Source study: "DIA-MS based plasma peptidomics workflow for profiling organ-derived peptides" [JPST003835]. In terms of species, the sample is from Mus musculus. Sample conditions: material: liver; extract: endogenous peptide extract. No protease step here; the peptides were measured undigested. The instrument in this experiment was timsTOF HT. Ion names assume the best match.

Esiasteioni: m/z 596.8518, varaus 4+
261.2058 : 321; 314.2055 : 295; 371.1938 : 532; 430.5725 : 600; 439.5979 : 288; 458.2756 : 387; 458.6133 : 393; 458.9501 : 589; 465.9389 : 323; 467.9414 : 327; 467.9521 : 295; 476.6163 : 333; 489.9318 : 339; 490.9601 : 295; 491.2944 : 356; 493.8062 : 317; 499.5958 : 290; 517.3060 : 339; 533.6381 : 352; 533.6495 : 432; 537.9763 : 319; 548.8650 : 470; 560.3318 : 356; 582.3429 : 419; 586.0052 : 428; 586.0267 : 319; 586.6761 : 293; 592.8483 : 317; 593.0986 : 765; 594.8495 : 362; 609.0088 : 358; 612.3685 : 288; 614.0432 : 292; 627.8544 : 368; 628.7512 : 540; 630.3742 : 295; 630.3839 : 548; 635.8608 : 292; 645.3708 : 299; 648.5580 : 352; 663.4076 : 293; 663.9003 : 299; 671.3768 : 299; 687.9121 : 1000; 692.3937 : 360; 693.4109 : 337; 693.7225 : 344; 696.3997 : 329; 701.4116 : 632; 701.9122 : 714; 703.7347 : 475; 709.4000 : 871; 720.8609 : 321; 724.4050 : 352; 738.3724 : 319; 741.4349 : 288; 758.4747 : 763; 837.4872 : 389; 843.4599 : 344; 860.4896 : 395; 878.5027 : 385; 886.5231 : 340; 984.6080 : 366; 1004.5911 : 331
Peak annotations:
  517.3060 y4
  630.3839 y5 +I
  758.4747 y6 +K
  886.5231 y7 +Q
  663.4076 y11++
  701.4116 b11++
  467.9414 b11+++
  612.3685 y5-H2O
  635.8608 b10-H2O++
  692.3937 b11-H2O++
  741.4349 b12-NH3++
  701.9122 b11++ isotope
Shortlist:
1. ARRLQFWTKTLPQKIQELK (90%)
Elemental formula: C110H182N32O27; Explained intensity: 20%; Bonds covered: 6 of 18